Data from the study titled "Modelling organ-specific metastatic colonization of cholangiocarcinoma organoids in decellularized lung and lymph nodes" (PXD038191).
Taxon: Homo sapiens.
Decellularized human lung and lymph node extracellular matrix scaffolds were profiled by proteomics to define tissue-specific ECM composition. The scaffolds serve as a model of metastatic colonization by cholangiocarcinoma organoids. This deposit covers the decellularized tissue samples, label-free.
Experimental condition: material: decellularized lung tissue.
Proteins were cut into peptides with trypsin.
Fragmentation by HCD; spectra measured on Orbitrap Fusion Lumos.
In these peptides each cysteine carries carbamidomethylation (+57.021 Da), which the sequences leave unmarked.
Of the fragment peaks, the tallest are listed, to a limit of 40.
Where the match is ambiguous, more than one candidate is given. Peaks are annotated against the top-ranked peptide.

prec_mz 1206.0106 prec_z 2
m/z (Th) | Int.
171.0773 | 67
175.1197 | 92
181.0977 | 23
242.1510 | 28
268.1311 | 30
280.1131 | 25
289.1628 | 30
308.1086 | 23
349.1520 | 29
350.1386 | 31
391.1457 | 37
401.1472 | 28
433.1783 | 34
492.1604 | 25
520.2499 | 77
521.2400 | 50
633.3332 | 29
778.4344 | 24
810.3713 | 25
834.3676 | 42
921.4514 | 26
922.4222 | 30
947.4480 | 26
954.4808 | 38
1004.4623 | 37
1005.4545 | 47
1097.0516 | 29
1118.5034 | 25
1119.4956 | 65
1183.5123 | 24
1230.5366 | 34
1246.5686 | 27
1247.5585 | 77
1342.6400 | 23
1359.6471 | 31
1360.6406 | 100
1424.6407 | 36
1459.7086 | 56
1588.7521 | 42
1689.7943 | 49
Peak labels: 175.1197 y(1) | 289.1628 y(2) | 350.1386 b(3) | 492.1604 b(4)-H2O | 520.2499 y(5) | 633.3332 y(6) | 1119.4956 y(10)-CH4SO | 1360.6406 y(12)-CH4SO | 1424.6407 y(12) | 1459.7086 y(13)-CH4SO | 1588.7521 y(14)-CH4SO | 1689.7943 y(15)-CH4SO
Likeliest peptide: EGYCFTEVLQNM(+15.99)CQ(+0.98)IGSSNR with an M+1 precursor 0.60; or EGYCFTEVLQ(+0.98)NM(+15.99)CQIGSSNR with an M+1 precursor 0.10